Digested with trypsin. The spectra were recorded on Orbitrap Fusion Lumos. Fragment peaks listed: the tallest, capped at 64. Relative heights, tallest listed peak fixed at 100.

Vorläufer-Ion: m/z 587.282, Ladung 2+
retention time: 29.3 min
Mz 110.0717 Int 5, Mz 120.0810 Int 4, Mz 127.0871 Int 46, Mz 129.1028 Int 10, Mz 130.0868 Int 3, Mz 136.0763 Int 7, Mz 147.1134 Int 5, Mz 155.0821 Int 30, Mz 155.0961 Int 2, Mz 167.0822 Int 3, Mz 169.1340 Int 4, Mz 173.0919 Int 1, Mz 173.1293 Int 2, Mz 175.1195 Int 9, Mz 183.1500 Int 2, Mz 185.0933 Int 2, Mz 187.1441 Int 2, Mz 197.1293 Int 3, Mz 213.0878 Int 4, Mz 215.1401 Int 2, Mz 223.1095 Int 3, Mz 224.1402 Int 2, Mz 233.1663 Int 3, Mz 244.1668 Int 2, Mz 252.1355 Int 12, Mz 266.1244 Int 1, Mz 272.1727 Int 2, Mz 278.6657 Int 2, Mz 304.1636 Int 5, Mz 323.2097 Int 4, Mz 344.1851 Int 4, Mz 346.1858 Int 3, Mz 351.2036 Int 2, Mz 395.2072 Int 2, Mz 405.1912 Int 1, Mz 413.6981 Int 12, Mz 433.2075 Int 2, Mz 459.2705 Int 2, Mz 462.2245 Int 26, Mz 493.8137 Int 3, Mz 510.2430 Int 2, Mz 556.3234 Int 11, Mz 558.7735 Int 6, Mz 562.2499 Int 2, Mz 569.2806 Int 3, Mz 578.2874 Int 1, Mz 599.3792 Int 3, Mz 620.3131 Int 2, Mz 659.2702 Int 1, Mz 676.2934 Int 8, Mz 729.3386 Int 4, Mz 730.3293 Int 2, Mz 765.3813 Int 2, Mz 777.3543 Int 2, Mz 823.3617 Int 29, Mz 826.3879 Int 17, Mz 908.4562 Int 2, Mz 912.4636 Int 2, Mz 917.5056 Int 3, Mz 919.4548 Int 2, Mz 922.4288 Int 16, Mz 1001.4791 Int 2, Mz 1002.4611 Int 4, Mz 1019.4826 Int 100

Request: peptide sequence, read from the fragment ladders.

Converting the precursor at m/z 587.282 (2+) to neutral mass gives 1172.549 Da.

Here is the y series, read from the C-terminus and starting from water plus a proton (19.018):
y1 175.1195: +156.1017 = R
y2 304.1636: +129.0441 = E
y3 433.2075: +129.0439 = perhaps E
y4 562.2499: +129.0424 = E
y5 676.2934: +114.0435 = N
y6 823.3617: +147.0683 = F
y7 922.4288: +99.0671 = V
y8 1019.4826: +97.0538 = P
From the final y ion to the full peptide (MH+): 154.07 = a gap (could be G + P, in either order)

Start at 1.007 (a proton) and follow the b series from the N-terminus:
b2 155.0821: +154.0748 = a gap (could be G + P, in either order)
b3 252.1355: +97.0534 = P
b4 351.2036: +99.0681 = V

Together the steps give <gap 154.0748>PVFNE<gap 129.0439>ER, with each open stretch written as its mass.

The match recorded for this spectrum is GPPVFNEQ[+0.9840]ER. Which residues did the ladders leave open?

GP accounts for the 154.0748 gap (calc. 154.074).
Q[+0.9840] accounts for the 129.0439 gap (calc. 129.043).
Peptide mass: 1172.546 Da (calculated).

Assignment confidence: 99%
Peak annotations:
120.0810,F immonium
127.0871,a2
155.0821,b2
169.1340,internal PV-CO
175.1195,y1
197.1293,internal PV
224.1402,a3
252.1355,b3
304.1636,y2
323.2097,a4
351.2036,b4
433.2075,y3
510.2430,y8 2+
558.7735,y9 2+
562.2499,y4
659.2702,y5-NH3
676.2934,y5
823.3617,y6
922.4288,y7
1001.4791,y8-H2O
1002.4611,y8-NH3
1019.4826,y8